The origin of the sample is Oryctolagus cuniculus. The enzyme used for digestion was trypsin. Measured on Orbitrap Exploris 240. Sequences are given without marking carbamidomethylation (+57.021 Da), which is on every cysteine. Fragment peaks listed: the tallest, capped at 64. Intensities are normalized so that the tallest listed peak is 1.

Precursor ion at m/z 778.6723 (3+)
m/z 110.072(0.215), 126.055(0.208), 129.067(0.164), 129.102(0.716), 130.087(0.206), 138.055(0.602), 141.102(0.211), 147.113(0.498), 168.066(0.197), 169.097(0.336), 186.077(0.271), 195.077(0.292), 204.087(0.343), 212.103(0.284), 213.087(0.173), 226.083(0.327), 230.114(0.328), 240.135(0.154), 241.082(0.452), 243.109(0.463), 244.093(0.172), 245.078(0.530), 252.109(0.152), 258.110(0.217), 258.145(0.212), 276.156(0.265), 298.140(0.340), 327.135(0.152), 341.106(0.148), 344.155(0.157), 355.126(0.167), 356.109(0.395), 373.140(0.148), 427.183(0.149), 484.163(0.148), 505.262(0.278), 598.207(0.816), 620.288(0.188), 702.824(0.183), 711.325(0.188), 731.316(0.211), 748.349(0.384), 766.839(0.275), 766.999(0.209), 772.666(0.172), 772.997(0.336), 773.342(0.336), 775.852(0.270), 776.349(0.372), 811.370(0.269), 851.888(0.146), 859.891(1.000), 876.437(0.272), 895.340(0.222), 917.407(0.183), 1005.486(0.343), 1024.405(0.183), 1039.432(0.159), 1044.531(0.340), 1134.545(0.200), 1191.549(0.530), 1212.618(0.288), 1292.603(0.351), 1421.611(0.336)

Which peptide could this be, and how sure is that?
  QEDENPAEETGEEKQDTQEK, 90%

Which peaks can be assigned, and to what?
859.891 y15(2+)
598.207 b5-H2O
129.102 y1-H2O
1191.549 y10
245.078 ED internal
147.113 y1
241.082 b2-NH3
356.109 b3-NH3
748.349 y6
776.349 y13(2+) iso1
1292.603 y11
1005.486 y8
298.140 PAE internal
772.997 p-NH3(3+)
169.097 PA internal
230.114 a2
226.083 EN-H2O internal
212.103 NP internal
505.262 y4
766.839 y13-H2O(2+)
876.437 y7
775.852 y13(2+)
811.370 y14(2+)
276.156 y2
895.340 b8-H2O
258.110 b2
258.145 y2-H2O
141.102 PA-CO internal
731.316 y6-NH3
130.087 y1-NH3
1134.545 y9
620.288 y5
711.325 y12(2+)
1024.405 b9-H2O
702.824 y12-NH3(2+)
772.666 p-H2O(3+)
244.093 EN internal
355.126 b3-H2O
427.183 PAEE internal
373.140 b3
484.163 b4-H2O